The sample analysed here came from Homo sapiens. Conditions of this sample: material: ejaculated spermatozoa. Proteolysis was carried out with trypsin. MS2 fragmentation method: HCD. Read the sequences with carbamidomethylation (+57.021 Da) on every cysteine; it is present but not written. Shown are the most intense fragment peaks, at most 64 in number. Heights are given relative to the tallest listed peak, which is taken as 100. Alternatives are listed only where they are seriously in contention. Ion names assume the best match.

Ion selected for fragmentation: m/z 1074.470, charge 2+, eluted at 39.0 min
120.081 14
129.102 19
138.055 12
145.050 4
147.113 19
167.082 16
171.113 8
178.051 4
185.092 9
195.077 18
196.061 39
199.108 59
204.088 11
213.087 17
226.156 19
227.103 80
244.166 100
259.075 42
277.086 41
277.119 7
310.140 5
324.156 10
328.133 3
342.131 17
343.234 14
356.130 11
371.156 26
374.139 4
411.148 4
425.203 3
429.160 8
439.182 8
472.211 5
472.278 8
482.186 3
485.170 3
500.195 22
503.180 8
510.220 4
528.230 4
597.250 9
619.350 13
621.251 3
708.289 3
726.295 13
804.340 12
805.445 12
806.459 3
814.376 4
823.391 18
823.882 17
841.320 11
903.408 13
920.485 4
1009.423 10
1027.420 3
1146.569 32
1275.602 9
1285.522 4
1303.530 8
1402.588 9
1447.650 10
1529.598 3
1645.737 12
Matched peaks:
  147.113 y1 +K
  244.166 y2 +P
  343.234 y3 +V
  472.278 y4 +E
  619.350 y5 +F
  805.445 y7 +SV
  920.485 y8 +D
  1146.569 y10 +PE
  1275.602 y11 +E
  1447.650 y13 +GD
  1645.737 y15 +PT
  823.391 y15++
  277.086 b2 +EM[+15.9949]
  374.139 b3 +P
  503.180 b4 +E
  1529.598 b14
  129.102 y1-H2O
  226.156 y2-H2O
  814.376 y15-H2O++
  213.087 b2-CH4SO
  259.075 b2-H2O
  310.140 b3-CH4SO
  356.130 b3-H2O
  439.182 b4-CH4SO
  485.170 b4-H2O
  171.113 internal PT-CO
  199.108 internal PT
  227.103 internal PE
  277.119 internal FE
  324.156 internal PEP
  342.131 internal DEP
  371.156 internal PTGD
  425.203 internal PEPT
  429.160 internal PEDS
  528.230 internal PEDSV
  597.250 internal PEPTGD
  120.081 imm F
Match: EM[+15.9949]PEPTGDEPEDSVFEVPK
Assignment confidence: 0.99
Elemental formula: C92H138N20O37S | Monoisotopic mass: 2146.9252 Da | Intensity explained: 72% | Cleavages seen: 13 of 18 | Source protein: Dynein axonemal heavy chain 8 (DNAH8, Q96JB1) | Taxon: Homo sapiens | Measured neutral mass: 2146.925 Da | Residues whose order the peaks leave open: E1-M2, P5-T6, G7-D8, P10-E11, S13-V14